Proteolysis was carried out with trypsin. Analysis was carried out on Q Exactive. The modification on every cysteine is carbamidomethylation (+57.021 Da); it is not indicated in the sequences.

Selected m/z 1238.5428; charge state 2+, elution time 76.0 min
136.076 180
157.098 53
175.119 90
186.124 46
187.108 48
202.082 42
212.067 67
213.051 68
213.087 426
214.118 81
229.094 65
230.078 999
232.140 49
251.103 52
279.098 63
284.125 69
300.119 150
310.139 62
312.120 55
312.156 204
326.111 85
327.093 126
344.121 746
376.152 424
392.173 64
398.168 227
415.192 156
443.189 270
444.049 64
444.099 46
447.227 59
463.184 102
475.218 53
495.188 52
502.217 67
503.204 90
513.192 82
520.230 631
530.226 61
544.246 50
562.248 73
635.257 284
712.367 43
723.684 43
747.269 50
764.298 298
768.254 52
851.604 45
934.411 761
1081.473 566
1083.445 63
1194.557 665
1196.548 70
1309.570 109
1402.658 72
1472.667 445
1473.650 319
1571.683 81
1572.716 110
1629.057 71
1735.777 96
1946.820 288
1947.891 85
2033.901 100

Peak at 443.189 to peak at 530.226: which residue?
Gap of 87.037 observed, consistent with residue mass 87.032 for serine (S).

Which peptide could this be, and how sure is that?
NDNVSPDYVYDLFGIEDQCGR [almost certain, 99%]

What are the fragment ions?
* 136.076 = Y immonium
* 175.119 = y1
* 186.124 = internal NV-CO
* 187.108 = internal VS
* 202.082 = a2
* 212.067 = b2-H2O
* 213.051 = b2-NH3
* 213.087 = internal PD
* 214.118 = internal NV
* 230.078 = b2
* 232.140 = y2
* 251.103 = internal DY-CO
* 279.098 = internal DY
* 300.119 = internal SPD
* 326.111 = b3-H2O
* 327.093 = b3-NH3
* 344.121 = b3
* 376.152 = internal PDY
* 392.173 = y3
* 415.192 = a4
* 443.189 = b4
* 447.227 = internal FGIE
* 463.184 = internal SPDY
* 475.218 = internal PDYV
* 502.217 = y4-H2O
* 503.204 = y4-NH3
* 513.192 = b5-NH3
* 520.230 = y4
* 530.226 = b5
* 635.257 = y5
* 747.269 = y6-NH3
* 764.298 = y6
* 934.411 = y8
* 1081.473 = y9
* 1194.557 = y10
* 1309.570 = y11
* 1472.667 = y12
* 2033.901 = y17

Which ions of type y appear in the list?
y1, y2, y3, y4, y5, y6, y8, y9, y10, y11, y12 and y17.

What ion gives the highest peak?
The peak at m/z 230.078 is b2: the first 2 residues (ND), charge 1+.

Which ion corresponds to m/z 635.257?
Assignment for m/z 635.257: y5, i.e. the last 5 residues (DQCGR), charge 1+.